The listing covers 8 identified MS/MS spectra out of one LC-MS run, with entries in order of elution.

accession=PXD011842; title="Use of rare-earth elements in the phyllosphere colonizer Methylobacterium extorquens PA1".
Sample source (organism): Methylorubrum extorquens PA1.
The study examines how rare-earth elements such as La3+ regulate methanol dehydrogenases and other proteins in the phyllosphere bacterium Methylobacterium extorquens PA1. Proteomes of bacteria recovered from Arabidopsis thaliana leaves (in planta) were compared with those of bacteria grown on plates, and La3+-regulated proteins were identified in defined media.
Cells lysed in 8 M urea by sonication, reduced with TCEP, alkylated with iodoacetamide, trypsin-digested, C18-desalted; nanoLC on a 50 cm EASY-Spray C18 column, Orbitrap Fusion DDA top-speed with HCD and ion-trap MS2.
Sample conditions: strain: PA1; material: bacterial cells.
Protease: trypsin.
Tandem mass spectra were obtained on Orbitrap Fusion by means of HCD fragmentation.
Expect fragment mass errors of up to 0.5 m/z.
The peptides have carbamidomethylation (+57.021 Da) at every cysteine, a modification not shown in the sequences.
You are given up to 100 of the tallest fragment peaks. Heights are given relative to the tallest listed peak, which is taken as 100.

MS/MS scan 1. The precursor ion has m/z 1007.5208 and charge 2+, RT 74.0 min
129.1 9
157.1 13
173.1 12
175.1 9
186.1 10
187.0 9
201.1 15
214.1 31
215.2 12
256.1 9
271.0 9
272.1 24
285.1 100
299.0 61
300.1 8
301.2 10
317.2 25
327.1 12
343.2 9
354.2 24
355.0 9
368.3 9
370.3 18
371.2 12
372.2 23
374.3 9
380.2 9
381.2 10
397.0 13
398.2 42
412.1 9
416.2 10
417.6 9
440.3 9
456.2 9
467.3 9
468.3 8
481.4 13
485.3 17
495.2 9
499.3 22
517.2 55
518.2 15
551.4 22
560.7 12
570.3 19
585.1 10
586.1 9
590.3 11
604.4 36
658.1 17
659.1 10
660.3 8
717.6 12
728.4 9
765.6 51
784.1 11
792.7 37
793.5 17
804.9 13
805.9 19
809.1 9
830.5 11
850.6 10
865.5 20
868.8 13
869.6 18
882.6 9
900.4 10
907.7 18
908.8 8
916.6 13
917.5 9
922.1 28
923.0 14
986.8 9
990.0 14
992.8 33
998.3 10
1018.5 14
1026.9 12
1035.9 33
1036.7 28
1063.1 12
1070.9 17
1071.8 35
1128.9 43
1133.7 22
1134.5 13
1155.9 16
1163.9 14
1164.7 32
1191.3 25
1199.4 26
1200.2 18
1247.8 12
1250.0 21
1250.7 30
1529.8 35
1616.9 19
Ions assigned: 517.2 y5, 604.4 y6, 830.5 y8, 917.5 y9, 1018.5 y10, 1529.8 y15, 765.6 y15^2+, 1616.9 y16, 809.1 y16^2+, 865.5 y17^2+, 214.1 b2, 285.1 b3, 398.2 b4, 485.3 b5, 129.1 y1-H2O, 499.3 y5-H2O, 380.2 b4-H2O, 381.2 b4-NH3, 467.3 b5-H2O, 186.1 a2, 518.2 y5 13C
Assignment: VNAISPGEIDTSILSPGTDK (prob. 99%)
Matched intensity: 29%
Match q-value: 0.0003
Residues the ladder does not order: V1-N2, P6-D10, P16-K20

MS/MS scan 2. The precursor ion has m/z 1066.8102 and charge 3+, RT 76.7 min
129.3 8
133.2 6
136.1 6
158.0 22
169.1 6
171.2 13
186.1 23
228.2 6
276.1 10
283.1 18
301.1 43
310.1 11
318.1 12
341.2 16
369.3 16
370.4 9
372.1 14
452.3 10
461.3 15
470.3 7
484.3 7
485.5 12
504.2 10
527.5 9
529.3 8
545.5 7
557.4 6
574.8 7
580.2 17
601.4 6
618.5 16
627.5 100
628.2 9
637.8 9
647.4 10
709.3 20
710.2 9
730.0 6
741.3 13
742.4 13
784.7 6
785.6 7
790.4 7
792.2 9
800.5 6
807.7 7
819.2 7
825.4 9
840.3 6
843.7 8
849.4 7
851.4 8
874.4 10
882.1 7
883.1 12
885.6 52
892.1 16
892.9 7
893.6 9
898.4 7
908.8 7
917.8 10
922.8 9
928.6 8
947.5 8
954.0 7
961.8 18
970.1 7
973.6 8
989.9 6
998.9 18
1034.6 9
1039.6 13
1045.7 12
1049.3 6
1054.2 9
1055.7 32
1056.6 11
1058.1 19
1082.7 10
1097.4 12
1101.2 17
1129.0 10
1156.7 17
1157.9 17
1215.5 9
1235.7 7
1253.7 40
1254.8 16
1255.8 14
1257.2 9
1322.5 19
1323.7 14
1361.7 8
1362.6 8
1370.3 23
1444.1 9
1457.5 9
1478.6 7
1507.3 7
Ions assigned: 485.5 y5, 885.6 y9, 1055.7 y11, 1156.7 y12, 1253.7 y13, 627.5 y13^2+, 1507.3 y27^2+, 186.1 b2, 301.1 b3, 461.3 b4, 849.4 b7, 1362.6 b11, 892.1 b15^2+, 973.6 b16^2+, 1101.2 b19^2+, 1235.7 y13-H2O, 169.1 b2-NH3, 283.1 b3-H2O, 825.4 b14-H2O^2+, 136.1 imm(Y), 1056.6 y11 13C, 1254.8 y13 13C
Assignment: NADCPQYTDHCFTGDYPTGLTDLAIAGPK (prob. 99%)
Matched intensity: 37%
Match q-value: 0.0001
Residues the ladder does not order: N1-A2, P5-Y7, T8-C11, F12-D15, T21-A24, I25-K29

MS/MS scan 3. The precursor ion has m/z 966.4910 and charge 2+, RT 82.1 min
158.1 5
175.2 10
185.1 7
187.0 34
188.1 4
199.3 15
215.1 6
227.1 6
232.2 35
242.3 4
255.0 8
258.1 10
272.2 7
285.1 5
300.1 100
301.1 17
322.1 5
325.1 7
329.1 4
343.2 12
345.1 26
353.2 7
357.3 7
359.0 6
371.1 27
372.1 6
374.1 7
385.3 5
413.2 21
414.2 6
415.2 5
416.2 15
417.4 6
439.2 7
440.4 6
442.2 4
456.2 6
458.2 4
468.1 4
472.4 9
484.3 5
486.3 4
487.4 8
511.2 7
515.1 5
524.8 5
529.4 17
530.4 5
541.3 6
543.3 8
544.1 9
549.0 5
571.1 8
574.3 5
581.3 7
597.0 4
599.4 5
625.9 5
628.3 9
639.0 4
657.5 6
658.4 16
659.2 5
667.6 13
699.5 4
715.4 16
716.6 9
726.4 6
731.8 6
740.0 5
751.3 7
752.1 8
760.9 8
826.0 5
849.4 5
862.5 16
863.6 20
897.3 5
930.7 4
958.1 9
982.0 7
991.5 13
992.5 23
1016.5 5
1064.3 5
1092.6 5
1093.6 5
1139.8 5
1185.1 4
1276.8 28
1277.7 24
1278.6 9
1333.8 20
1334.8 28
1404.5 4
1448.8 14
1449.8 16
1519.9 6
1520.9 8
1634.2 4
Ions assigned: 175.2 y1, 232.2 y2, 345.1 y3, 416.2 y4, 529.4 y5, 658.4 y6, 715.4 y7, 862.5 y8, 991.5 y9, 1092.6 y10, 1276.8 y12, 639.0 y12^2+, 1333.8 y13, 667.6 y13^2+, 1448.8 y14, 1519.9 y15, 187.0 b2, 300.1 b3, 413.2 b4, 484.3 b5, 599.4 b6, 158.1 y1-NH3, 215.1 y2-NH3, 581.3 b6-H2O, 272.2 a3, 385.3 a4, 456.2 a5, 628.3 a7, 414.2 b4 13C, 530.4 y5 13C, 659.2 y6 13C, 716.6 y7 13C, 1277.7 y12 13C
Assignment: GEIIADGPSTEFGELALGR (prob. 99%)
Matched intensity: 50%
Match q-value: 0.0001
Residues the ladder does not order: G1-E2, P8-S9

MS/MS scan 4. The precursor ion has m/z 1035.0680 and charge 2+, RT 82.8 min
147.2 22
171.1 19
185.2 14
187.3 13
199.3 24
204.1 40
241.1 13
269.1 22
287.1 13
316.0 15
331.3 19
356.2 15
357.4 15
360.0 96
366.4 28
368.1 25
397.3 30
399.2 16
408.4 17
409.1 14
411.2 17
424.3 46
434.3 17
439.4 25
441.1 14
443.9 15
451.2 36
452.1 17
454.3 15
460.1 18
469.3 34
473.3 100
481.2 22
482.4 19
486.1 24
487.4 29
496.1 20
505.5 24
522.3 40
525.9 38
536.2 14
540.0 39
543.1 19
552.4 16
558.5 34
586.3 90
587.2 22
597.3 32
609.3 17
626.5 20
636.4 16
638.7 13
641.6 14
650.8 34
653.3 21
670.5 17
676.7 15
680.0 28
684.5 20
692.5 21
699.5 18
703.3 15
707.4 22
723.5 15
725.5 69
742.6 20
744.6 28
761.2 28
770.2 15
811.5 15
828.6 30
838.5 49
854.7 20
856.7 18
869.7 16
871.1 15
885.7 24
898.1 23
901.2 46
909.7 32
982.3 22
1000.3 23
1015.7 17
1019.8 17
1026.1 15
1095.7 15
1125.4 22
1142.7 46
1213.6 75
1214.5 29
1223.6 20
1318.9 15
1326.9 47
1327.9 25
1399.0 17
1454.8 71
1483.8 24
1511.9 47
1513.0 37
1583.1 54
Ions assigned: 147.2 y1, 204.1 y2, 360.0 y4, 473.3 y5, 586.3 y6, 699.5 y7, 885.7 y9, 1142.7 y11, 1213.6 y12, 1326.9 y13, 1454.8 y15, 1511.9 y16, 1583.1 y17, 287.1 b4, 487.4 b6, 558.5 b7, 1483.8 b17, 269.1 b4-H2O, 356.2 b5-H2O, 469.3 b6-H2O, 597.3 b8-H2O, 725.5 b10-H2O, 838.5 b11-H2O, 1026.1 precursor-H2O^2+, 587.2 y6 13C, 1214.5 y12 13C, 1327.9 y13 13C, 1513.0 y16 13C
Assignment: GAGTSLAGGAIAQEDAIILGVGK (prob. 99%)
Matched intensity: 44%
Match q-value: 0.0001
Residues the ladder does not order: G1-T4, S5-L6, G9-A10, Q13-E14, D15-A16, G20-V21

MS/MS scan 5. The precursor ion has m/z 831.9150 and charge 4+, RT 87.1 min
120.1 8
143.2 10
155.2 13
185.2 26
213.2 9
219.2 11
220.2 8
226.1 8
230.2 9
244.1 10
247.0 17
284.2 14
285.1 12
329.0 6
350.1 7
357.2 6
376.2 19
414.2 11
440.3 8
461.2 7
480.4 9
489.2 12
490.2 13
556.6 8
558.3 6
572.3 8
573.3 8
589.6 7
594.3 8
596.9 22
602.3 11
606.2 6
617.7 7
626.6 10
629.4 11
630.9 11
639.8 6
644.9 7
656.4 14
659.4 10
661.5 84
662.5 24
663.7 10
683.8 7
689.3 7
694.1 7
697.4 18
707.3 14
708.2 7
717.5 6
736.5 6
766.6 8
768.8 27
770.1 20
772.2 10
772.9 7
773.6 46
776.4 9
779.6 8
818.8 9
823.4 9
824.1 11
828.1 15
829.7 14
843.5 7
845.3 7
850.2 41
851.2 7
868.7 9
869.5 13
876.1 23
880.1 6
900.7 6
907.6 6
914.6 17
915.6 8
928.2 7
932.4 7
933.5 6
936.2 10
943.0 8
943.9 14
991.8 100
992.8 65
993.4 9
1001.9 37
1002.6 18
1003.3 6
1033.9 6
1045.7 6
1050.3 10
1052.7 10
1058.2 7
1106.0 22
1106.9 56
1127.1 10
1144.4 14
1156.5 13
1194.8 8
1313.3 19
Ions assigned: 558.3 y5, 629.4 y6, 766.6 y7, 850.2 y15^2+, 914.6 y16^2+, 943.0 y17^2+, 991.8 y18^2+, 661.5 y18^3+, 1106.0 y21^2+, 247.0 b2, 376.2 b3, 489.2 b4, 602.3 b5, 659.4 b6, 869.5 b8-NH3, 219.2 a2, 120.1 imm(F)
Assignment: FVELLGLNEVGGDPGEYGLDAEHFHALQAAR (prob. 99%)
Matched intensity: 28%
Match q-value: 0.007
Residues the ladder does not order: F1-V2, L7-V10, G11-D13, Y17-F24, L27-R31

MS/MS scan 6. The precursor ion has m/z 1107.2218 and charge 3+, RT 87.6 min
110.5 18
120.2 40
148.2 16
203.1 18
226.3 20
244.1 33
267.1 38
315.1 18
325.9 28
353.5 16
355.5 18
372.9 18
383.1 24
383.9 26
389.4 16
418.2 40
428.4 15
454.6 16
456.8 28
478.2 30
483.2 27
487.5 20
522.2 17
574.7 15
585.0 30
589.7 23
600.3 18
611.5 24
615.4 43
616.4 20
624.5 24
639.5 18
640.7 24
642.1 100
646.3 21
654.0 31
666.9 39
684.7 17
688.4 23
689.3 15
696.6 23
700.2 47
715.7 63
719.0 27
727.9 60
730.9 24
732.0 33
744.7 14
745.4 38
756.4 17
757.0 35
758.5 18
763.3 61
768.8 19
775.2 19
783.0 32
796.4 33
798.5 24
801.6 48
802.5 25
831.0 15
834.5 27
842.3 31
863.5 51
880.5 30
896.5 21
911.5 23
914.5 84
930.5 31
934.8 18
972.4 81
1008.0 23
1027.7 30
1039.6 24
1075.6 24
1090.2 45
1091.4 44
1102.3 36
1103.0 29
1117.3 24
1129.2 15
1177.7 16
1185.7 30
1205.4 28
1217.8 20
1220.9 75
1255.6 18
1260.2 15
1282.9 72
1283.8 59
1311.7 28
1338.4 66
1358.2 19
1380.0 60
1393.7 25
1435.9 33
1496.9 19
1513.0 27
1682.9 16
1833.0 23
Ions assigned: 244.1 y2, 487.5 y4, 615.4 y5, 801.6 y6, 914.5 y7, 1027.7 y8, 1185.7 y10, 1282.9 y11, 642.1 y11^2+, 757.0 y13^2+, 1682.9 y15, 842.3 y15^2+, 1008.0 y18^2+, 1220.9 y22^2+, 863.5 y23^3+, 646.3 b5, 880.5 b7, 1091.4 b9, 654.0 b11^2+, 763.3 b13^2+, 1260.2 b23^2+, 267.1 a2, 1513.0 y13 or y27^2+, 120.2 imm(F), 616.4 y5 13C, 802.5 y6 13C, 1283.8 y11 13C
Assignment: MYIHTSFPNNTFALGLDDPGTILWQDKPK (prob. 99%)
Matched intensity: 36%
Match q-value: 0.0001
Residues the ladder does not order: M1-T5, P8-N9, N10-T11, F12-A13, G15-L16, G20-T21, D26-K27, P28-K29

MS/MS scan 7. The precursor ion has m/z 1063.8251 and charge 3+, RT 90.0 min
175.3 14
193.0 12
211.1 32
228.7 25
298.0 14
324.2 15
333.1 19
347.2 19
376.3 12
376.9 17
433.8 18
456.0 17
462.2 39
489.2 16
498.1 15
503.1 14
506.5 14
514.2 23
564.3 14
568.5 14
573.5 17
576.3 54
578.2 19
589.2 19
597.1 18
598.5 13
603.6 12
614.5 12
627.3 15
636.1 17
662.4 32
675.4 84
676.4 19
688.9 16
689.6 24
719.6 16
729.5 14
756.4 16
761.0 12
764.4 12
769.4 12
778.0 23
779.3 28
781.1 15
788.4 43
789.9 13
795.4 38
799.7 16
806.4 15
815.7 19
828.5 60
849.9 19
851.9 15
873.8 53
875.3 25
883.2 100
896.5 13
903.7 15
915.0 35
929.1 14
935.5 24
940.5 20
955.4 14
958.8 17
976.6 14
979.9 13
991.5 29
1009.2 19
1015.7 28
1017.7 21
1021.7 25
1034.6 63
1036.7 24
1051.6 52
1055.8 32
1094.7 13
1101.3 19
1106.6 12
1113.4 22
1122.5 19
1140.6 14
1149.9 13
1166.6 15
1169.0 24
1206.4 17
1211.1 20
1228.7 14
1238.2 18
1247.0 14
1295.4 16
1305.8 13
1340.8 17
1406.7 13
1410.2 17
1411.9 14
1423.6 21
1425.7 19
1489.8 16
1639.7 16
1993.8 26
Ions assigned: 175.3 y1, 462.2 y4, 576.3 y5, 675.4 y6, 788.4 y7, 935.5 y8, 1036.7 y9, 1423.6 y13, 778.0 y14^2+, 883.2 y16^2+, 1034.6 y19^2+, 614.5 b5, 729.5 b6, 828.5 b7, 991.5 b8, 1122.5 b9, 1425.7 b12, 1406.7 y13-NH3, 211.1 b2-H2O, 676.4 y6 13C
Assignment: DIKEQDVYMGDMPLMTDNGTFIVNGTER (prob. 99%)
Matched intensity: 32%
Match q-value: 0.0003
Residues the ladder does not order: D1-Q5, G10-M12, P13-L14, T16-G19, G25-E27

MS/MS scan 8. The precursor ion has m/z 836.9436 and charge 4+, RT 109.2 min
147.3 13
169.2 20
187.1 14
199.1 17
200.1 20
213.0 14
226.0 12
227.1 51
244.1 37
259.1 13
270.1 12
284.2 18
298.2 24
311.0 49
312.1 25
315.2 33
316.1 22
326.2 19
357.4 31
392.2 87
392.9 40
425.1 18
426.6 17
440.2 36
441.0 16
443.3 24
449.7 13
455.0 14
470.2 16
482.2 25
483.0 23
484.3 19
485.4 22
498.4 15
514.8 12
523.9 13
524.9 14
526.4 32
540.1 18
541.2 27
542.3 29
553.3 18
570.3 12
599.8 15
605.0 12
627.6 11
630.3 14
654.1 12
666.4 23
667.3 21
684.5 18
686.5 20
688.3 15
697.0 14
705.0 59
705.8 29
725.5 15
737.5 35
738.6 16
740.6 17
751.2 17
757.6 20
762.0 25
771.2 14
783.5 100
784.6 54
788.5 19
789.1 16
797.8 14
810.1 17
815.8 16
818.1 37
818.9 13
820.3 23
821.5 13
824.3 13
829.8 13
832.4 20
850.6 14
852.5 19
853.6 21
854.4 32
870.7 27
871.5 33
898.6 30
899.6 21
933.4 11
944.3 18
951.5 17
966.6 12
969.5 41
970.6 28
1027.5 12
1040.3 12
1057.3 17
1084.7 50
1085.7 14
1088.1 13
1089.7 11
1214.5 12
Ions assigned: 147.3 y1, 244.1 y2, 315.2 y3, 443.3 y4, 542.3 y5, 686.5 y7, 783.5 y8, 392.2 y8^2+, 898.6 y9, 1027.5 y10, 1084.7 y11, 820.3 y16^2+, 227.1 b2, 326.2 b3, 526.4 b5, 684.5 b7, 818.1 b16^2+, 853.6 b17^2+, 966.6 b19^2+, 666.4 b7-H2O, 737.5 b8-H2O, 852.5 b9-H2O, 951.5 b10-H2O, 199.1 a2 or b4^2+, 298.2 y3-NH3 or a3, 738.6 b8-H2O 13C, 784.6 y8 13C, 899.6 y9 13C, 1085.7 y11 13C
Assignment: ILVAEGTADVPVNELIALIAEEGEDPGSVQAPK (prob. 99%)
Matched intensity: 39%
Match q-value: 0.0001
Residues the ladder does not order: A4-E5, G6-T7, A8-I16, A20-E22, G27-S28